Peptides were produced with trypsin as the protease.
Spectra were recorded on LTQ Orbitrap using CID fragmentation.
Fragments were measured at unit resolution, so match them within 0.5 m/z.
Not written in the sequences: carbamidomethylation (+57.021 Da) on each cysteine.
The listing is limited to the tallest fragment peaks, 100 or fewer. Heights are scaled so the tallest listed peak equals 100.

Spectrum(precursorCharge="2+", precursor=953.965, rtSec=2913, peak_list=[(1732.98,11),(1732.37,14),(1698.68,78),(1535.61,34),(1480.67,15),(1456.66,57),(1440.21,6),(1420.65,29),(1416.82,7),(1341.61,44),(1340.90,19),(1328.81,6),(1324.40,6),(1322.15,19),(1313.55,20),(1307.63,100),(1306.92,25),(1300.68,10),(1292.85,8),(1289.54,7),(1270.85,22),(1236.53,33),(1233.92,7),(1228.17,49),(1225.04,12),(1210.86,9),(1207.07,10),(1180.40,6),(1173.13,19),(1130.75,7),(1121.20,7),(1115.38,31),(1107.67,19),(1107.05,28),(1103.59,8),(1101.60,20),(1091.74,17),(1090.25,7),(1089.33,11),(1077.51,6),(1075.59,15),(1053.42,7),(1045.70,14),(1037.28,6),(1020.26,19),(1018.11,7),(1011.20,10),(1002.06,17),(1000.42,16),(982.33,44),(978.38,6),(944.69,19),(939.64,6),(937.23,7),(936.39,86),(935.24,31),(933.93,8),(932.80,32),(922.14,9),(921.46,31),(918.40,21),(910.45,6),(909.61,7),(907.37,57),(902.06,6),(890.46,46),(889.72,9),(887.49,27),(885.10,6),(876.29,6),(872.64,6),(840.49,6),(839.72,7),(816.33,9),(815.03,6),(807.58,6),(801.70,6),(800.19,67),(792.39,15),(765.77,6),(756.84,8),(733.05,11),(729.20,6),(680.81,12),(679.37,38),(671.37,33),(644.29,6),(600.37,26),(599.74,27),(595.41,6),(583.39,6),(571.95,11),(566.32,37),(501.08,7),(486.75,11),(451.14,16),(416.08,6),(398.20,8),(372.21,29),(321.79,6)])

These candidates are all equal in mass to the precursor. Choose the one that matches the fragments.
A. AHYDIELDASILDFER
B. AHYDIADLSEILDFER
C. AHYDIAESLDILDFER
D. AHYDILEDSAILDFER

Candidate C. A count of matched b and y ions gives 19 for A, 22 for B, 27 for C and 19 for D.

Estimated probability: 99%
Fragment matches:
- y(3), 451.14
- y(4), 566.32
- y(5), 679.37
- y(6), 792.39
- y(7), 907.37
- y(8), 1020.26
- y(9), 1107.67
- y(10), 1236.53
- y(11), 1307.63
- y(12), 1420.65
- y(13), 1535.61
- y(14), 1698.68
- y(15)++, 918.40
- b(3), 372.21
- b(5), 600.37
- b(6), 671.37
- b(7), 800.19
- b(8), 887.49
- b(9), 1000.42
- b(10), 1115.38
- b(12), 1341.61
- b(13), 1456.66
- b(15), 1732.98
- y(11)-H2O, 1289.54
- b(9)-H2O, 982.33
- p-H2O++, 944.69